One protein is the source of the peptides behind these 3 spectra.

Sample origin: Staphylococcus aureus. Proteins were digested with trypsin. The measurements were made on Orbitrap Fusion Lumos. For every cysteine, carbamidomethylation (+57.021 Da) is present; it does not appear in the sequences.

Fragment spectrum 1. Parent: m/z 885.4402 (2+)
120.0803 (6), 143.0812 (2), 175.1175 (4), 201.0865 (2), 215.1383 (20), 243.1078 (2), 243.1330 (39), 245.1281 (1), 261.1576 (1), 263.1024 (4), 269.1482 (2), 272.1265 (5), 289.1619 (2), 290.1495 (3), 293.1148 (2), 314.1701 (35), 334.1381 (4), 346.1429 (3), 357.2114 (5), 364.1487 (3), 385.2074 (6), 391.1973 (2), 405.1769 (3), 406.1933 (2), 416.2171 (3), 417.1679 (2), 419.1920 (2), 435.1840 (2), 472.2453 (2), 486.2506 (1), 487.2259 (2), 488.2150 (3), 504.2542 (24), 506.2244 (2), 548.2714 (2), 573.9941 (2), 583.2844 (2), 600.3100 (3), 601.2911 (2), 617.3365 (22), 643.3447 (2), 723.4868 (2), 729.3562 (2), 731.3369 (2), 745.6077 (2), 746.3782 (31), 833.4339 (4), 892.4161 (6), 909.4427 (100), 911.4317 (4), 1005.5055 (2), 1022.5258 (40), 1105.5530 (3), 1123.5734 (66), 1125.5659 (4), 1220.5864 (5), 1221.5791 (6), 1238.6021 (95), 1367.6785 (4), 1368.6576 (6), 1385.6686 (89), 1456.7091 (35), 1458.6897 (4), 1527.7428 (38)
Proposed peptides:
- LEAAFDTIYELSQNR | 99%
Fragment annotation:
m/z 120.0803: imm. F
m/z 143.0812: int AA
m/z 175.1175: y1
m/z 201.0865: int EA
m/z 215.1383: a2
m/z 243.1078: int QN
m/z 243.1330: b2
m/z 263.1024: int FD
m/z 272.1265: int EAA
m/z 289.1619: y2
m/z 290.1495: int AAF
m/z 293.1148: int YE
m/z 314.1701: b3
m/z 334.1381: int AFD
m/z 357.2114: a4
m/z 364.1487: int FDT
m/z 385.2074: b4
m/z 405.1769: int AAFD
m/z 419.1920: int EAAF
m/z 435.1840: int AFDT
m/z 487.2259: y4-NH3
m/z 504.2542: y4
m/z 600.3100: y5-NH3
m/z 617.3365: y5
m/z 729.3562: y6-NH3
m/z 746.3782: y6
m/z 892.4161: y7-NH3
m/z 909.4427: y7
m/z 1005.5055: y8-NH3
m/z 1022.5258: y8
m/z 1105.5530: y9-H2O
m/z 1123.5734: y9
m/z 1220.5864: y10-H2O
m/z 1221.5791: y10-NH3
m/z 1238.6021: y10
m/z 1385.6686: y11
m/z 1456.7091: y12
m/z 1527.7428: y13

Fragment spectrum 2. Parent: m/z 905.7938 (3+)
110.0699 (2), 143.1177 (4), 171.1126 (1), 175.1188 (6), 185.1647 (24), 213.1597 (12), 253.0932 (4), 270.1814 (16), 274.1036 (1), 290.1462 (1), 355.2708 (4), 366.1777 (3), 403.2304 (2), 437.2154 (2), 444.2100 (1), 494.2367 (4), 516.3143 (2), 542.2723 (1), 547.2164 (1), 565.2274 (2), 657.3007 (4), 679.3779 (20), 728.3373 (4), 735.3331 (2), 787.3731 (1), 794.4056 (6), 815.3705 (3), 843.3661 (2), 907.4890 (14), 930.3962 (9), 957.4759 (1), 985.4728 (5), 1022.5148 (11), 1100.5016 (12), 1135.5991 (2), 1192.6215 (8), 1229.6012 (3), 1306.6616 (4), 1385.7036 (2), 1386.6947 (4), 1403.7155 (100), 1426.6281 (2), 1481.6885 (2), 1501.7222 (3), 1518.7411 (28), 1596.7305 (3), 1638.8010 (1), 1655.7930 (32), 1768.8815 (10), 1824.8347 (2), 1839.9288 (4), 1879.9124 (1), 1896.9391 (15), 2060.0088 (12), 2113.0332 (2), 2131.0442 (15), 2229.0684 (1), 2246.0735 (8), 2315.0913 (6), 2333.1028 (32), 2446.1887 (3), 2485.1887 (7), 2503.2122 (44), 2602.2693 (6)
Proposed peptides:
- IVGISDAYGALHDPNGLDIDYLLDR | 99%
Fragment annotation:
m/z 110.0699: imm. H
m/z 143.1177: int GI-CO
m/z 171.1126: int GI
m/z 175.1188: y1
m/z 185.1647: a2
m/z 213.1597: b2
m/z 253.0932: int HD
m/z 270.1814: b3
m/z 274.1036: int SDA
m/z 290.1462: y2
m/z 366.1777: int LHD
m/z 403.2304: y3
m/z 437.2154: int ALHD
m/z 516.3143: y4
m/z 679.3779: y5
m/z 794.4056: y6
m/z 907.4890: y7
m/z 1022.5148: y8
m/z 1135.5991: y9
m/z 1192.6215: y10
m/z 1306.6616: y11
m/z 1385.7036: y12-H2O
m/z 1386.6947: y12-NH3
m/z 1403.7155: y12
m/z 1501.7222: y13-NH3
m/z 1518.7411: y13
m/z 1655.7930: y14
m/z 1768.8815: y15
m/z 1839.9288: y16
m/z 1879.9124: y17-NH3
m/z 1896.9391: y17
m/z 2060.0088: y18
m/z 2113.0332: y19-H2O
m/z 2131.0442: y19
m/z 2246.0735: y20
m/z 2315.0913: y21-H2O
m/z 2333.1028: y21
m/z 2446.1887: y22
m/z 2485.1887: y23-H2O
m/z 2503.2122: y23
m/z 2602.2693: y24

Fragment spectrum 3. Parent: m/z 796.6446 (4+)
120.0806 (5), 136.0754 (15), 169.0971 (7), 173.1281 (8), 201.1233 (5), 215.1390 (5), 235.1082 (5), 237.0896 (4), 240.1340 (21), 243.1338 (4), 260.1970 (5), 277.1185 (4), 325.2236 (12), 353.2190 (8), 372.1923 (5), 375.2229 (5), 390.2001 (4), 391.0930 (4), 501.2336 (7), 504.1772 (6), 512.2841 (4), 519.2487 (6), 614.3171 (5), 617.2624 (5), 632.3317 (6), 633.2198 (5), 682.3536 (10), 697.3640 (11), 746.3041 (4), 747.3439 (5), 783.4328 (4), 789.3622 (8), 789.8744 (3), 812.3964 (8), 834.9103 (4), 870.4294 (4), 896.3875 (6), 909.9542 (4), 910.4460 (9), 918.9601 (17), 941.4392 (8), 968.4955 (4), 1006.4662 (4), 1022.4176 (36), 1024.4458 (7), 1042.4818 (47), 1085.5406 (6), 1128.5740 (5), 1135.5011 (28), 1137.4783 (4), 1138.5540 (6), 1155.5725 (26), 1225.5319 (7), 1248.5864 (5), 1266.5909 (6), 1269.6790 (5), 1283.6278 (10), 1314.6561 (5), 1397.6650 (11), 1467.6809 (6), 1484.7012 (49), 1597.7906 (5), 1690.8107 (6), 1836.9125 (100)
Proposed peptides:
- ELFELDCDILVPAAISNQITEDNAHDIK | 99%
Fragment annotation:
m/z 120.0806: imm. F
m/z 169.0971: int PA
m/z 173.1281: int IS-CO
m/z 201.1233: int IS
m/z 215.1390: a2
m/z 240.1340: int PAA
m/z 243.1338: b2
m/z 260.1970: y2
m/z 277.1185: int FE
m/z 353.2190: int PAAI
m/z 372.1923: b3-H2O
m/z 375.2229: y3
m/z 390.2001: b3
m/z 391.0930: int DCD
m/z 501.2336: b4-H2O
m/z 504.1772: int LDCD
m/z 512.2841: y4
m/z 519.2487: b4
m/z 614.3171: b5-H2O
m/z 632.3317: b5
m/z 697.3640: y6
m/z 812.3964: y7
m/z 834.9103: y15^2
m/z 870.4294: y16^2
m/z 909.9542: y17-H2O^2
m/z 910.4460: y17-NH3^2
m/z 918.9601: y17^2
m/z 941.4392: y8
m/z 968.4955: y18^2
m/z 1022.4176: b8
m/z 1042.4818: y9
m/z 1135.5011: b9
m/z 1138.5540: y10-NH3
m/z 1155.5725: y10
m/z 1248.5864: b10
m/z 1266.5909: y11-NH3
m/z 1283.6278: y11
m/z 1397.6650: y12
m/z 1467.6809: y13-NH3
m/z 1484.7012: y13
m/z 1597.7906: y14
m/z 1836.9125: y17

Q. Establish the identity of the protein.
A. NAD-specific glutamate dehydrogenase (gluD, Q99VD0).

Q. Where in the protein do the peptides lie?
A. IVGISDAYGALHDPNGLDIDYLLDR (237-261), ELFELDCDILVPAAISNQITEDNAHDIK (280-307), LEAAFDTIYELSQNR (374-388).

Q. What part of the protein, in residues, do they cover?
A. 68 of 414 residues (16%).